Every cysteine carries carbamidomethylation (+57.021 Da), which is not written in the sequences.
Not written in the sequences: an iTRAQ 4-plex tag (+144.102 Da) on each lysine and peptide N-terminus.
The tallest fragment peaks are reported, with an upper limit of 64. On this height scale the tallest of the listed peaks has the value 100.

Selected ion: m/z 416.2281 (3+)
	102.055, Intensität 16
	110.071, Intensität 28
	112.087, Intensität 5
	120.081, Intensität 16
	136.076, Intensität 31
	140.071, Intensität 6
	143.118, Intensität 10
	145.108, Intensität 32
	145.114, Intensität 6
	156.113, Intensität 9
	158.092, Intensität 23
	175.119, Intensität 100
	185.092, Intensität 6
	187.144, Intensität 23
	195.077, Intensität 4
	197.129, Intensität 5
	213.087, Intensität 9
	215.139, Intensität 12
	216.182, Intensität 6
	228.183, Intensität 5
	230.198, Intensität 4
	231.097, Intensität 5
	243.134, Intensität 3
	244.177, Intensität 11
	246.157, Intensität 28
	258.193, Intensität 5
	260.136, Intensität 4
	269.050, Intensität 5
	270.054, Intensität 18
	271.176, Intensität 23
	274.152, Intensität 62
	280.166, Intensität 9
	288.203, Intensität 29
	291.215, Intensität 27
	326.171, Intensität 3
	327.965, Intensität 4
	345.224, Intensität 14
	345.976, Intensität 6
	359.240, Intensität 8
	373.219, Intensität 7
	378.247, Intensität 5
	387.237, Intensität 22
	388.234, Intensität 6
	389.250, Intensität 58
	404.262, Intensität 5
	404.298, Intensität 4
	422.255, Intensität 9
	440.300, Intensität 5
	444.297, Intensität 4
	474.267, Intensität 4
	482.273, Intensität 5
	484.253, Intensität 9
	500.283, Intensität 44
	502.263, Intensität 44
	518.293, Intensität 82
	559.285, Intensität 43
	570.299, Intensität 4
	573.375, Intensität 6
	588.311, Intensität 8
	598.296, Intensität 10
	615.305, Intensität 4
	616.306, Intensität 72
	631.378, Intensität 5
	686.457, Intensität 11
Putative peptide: EIDGGLETLR
Assignment confidence: 99%
Mods: only the fixed ones; Matched intensity: 72%; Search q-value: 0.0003; Order not shown by the fragments: none
What each peak is:
175.119	y1
518.293	y4
616.306	b5
274.152	b1
389.250	y3
502.263	b3
500.283	y4-H2O
559.285	b4
145.108	intact tag
288.203	y2
246.157	a1
158.092	y1-NH3
271.176	y2-NH3
187.144	internal TL-CO
387.237	b2
102.055	imm(E)
215.139	internal TL
598.296	b5-H2O
213.087	internal ET-H2O
484.253	b3-H2O
588.311	a5
359.240	a2
631.378	y5
197.129	internal TL-H2O
231.097	internal ET
112.087	imm(R-NH3)
474.267	a3
243.134	internal LE

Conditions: Sample source (organism): Mus musculus. Sample details: material: sperm; itraq mix: Cmtm4 knockout and wild type. Protease used: trypsin. Instrument of acquisition: Q Exactive.